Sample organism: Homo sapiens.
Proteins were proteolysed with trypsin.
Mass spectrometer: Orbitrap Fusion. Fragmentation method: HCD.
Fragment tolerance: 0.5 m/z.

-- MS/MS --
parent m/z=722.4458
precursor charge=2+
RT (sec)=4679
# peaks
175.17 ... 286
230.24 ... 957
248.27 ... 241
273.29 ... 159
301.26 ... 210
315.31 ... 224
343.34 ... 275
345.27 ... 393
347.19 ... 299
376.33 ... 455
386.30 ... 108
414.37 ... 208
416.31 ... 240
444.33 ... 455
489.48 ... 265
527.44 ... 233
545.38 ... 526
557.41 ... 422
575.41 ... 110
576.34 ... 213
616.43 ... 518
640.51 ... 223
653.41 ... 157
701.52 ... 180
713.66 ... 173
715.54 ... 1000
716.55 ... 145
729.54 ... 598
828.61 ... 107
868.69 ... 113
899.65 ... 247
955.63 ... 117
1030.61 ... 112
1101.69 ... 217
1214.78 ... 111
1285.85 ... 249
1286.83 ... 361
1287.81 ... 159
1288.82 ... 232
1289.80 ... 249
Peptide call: [TMT6plex]-ISDAIPELK[TMT6plex]
Match confidence: 0.99
Modifications: a TMT 6/10/11-plex tag on the N-terminus and a TMT 6/10/11-plex tag on K9 | Elemental formula: C60[13C]8H116N12[15N]2O19 | Calculated monoisotopic mass: 1442.8750 Da | Error: +1.4 ppm | Bonds covered: 6 of 8 | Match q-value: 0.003 | From protein: Malate dehydrogenase, mitochondrial (MDH2, P40926) | Position in protein: 316-324 | Taxon: Homo sapiens | Observed mass: 1442.877 Da | Cleavage: one end was not made by the enzyme | Order taken from the database: S2-D3, P6-E7
Fragment ions: a1 (315.31) | b1 (343.34) | y1 (376.33) | y2 (489.48) | b3-18 (527.44) | b3 (545.38) | b4 (616.43) | a5 (701.52) | parent-18(2+) (713.66) | y4 (715.54) | y4 isotope (716.55) | b5 (729.54) | y5 (828.61) | y6 (899.65) | b7 (955.63) | y8 (1101.69)